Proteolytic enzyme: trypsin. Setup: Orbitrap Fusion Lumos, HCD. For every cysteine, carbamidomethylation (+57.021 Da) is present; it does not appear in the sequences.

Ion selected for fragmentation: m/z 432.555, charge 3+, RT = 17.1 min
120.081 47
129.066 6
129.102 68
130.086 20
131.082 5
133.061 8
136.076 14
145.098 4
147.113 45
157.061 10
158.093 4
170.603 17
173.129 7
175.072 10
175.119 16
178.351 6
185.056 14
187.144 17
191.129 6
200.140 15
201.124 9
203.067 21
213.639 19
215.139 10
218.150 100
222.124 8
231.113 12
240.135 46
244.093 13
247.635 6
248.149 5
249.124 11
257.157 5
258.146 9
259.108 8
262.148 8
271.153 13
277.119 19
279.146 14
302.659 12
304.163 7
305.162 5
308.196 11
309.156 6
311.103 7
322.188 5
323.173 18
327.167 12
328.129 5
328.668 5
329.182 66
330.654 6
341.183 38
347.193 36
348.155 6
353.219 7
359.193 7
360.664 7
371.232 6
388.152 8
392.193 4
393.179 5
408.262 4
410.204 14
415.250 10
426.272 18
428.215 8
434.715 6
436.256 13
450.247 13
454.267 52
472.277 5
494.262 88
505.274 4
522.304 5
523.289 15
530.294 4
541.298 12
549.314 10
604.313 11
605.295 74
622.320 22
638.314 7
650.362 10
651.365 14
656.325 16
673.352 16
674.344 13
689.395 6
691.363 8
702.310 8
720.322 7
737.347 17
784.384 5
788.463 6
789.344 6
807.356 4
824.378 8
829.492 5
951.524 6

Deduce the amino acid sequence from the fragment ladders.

Precursor record: m/z 432.555 | charge 3+ | neutral mass 1294.643 Da.

Reading the y ions from the C-terminus, with water plus a proton (19.018) as the start:
y1 147.113: +128.095 = K
y2 218.150: +71.037 = A
y3 347.193: +129.043 = E
y4 494.262: +147.069 = F
y5 622.320: +128.058 = Q
y6 737.347: +115.027 = D
y7 824.378: +87.031 = S
Remainder from the last y ion to MH+: 471.27 = a gap of unknown composition

The b-ion series, read from the N-terminus, with a start of 1.007 (one proton):
b2 258.146: +257.139 = a gap that could be E + K, or R + T
b3 359.193: +101.047 = T
b4 472.277: +113.084 = L/I

The steps fix (257.139 Da)TLSDQFEAK, where a mass stands for residues that they leave open. I and L are not distinguished.

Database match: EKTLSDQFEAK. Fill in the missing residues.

257.139 Da is EK, whose residues add up to 257.138.
Calculated mass 1294.640 Da; observed 1294.643 Da.

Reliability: 99%
Marked peaks: y1 at 147.113 | y2 at 218.150 | y3 at 347.193 | y4 at 494.262 | y4 2+ at 247.635 | y5 at 622.320 | y6 at 737.347 | y7 at 824.378 | b2 at 258.146 | b3 at 359.193 | b4 at 472.277 | y1-H2O at 129.102 | y1-NH3 at 130.086 | y2-H2O at 200.140 | y2-NH3 at 201.124 | y3-H2O at 329.182 | y5-H2O at 604.313 | y5-NH3 at 605.295 | y5-H2O 2+ at 302.659 | y6-NH3 at 720.322 | y6-NH3 2+ at 360.664 | y7-NH3 at 807.356 | b2-H2O at 240.135 | b3-H2O at 341.183 | b4-H2O at 454.267 | b5-H2O at 541.298 | b5-H2O 2+ at 271.153 | b6-H2O at 656.325 | b6-H2O 2+ at 328.668 | b7-H2O at 784.384 | internal SD-CO at 175.072 | internal SD-H2O at 185.056 | internal TL-CO at 187.144 | internal SD at 203.067 | internal TL at 215.139 | internal DQ at 244.093 | internal FE-CO at 249.124 | internal FE-H2O at 259.108 | internal FE at 277.119 | internal FEA at 348.155 | F immonium at 120.081
Probably mixed in: KKSDALTVQFR, 3+, precursor 431.58. Ions: y1 at 175.119 | y2 at 322.188 | y3 at 450.247 | b5 at 530.294 | y4 at 549.314 | y5 at 650.362